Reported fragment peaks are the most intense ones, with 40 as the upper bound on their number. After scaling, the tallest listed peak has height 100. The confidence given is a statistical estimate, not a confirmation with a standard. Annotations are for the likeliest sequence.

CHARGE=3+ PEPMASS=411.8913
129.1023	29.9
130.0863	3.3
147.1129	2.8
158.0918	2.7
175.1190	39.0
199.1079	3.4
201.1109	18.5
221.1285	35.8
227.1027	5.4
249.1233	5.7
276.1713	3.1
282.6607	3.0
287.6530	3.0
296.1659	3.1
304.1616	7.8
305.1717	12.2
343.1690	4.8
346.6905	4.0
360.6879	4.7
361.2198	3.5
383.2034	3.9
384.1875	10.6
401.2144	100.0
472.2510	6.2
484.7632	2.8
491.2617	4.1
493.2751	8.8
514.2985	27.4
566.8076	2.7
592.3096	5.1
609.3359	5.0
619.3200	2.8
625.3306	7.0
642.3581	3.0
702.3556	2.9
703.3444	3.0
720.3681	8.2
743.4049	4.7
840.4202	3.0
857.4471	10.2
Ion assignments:
mz,ion
175.1190,y1 +R
304.1616,y2 +E
401.2144,y3 +P
201.1109,y3^2+
514.2985,y4 +L
642.3581,y5 +Q
743.4049,y6 +T
857.4471,y7 +N
493.2751,y8^2+ +K
566.8076,y9^2+ +F
249.1233,b2 +TF
491.2617,b4 +KN
592.3096,b5 +T
720.3681,b6 +Q
360.6879,b6^2+
158.0918,y1-17
383.2034,y3-18
384.1875,y3-17
625.3306,y5-17
840.4202,y7-17
484.7632,y8-17^2+
287.6530,b5-18^2+
702.3556,b6-18
703.3444,b6-17
221.1285,a2
199.1079,int(PE-28)
227.1027,int(PE)
276.1713,int(FK)
472.2510,int(KNTQ)
Interpretation: TFKNTQLPER
Confidence: very high, 99%
PTMs: none; Formula: C54H88N16O17; Intensity explained: 82%; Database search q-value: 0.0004; Organism: Homo sapiens

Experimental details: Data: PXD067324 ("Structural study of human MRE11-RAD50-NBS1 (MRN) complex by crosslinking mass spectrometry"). Sample species: Homo sapiens. The sample: material: purified recombinant MRN complex with ATM and DNA; strain: Expi293F (expression host); treatment: BS3 crosslinking with 80 bp dsDNA, ATP and ATM; extract: in-gel trypsin digest. Digested with trypsin. Note that the instrument was Orbitrap Exploris 480. Fragment m/z values are singly charged equivalents where a charge could be assigned, and as recorded otherwise.